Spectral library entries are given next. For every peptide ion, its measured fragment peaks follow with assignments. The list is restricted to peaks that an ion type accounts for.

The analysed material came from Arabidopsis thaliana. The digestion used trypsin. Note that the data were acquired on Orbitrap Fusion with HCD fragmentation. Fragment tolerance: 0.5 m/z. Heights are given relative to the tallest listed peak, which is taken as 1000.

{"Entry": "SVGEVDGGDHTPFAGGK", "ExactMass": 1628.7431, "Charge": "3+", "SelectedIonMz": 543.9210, "mz": [204.01, 244.17, 261.18, 332.13, 373.07, 522.47, 576.22, 579.77, 629.77, 677.40, 694.02, 722.57, 814.35, 815.26, 986.47, 1043.62, 1158.47, 1159.49], "intensity": [92, 87, 114, 113, 58, 362, 457, 292, 250, 118, 66, 1000, 105, 48, 45, 144, 150, 53], "label": ["y2", "b3", "y3", "y4", "b4", "y11(2+)", "y6 or b12(2+)", "y12(2+)", "y13(2+)", "y7", "y14(2+)", "y15(2+)", "y8", "y8+i", "y10", "y11", "y12", "y12+i"]}
Probability: 99%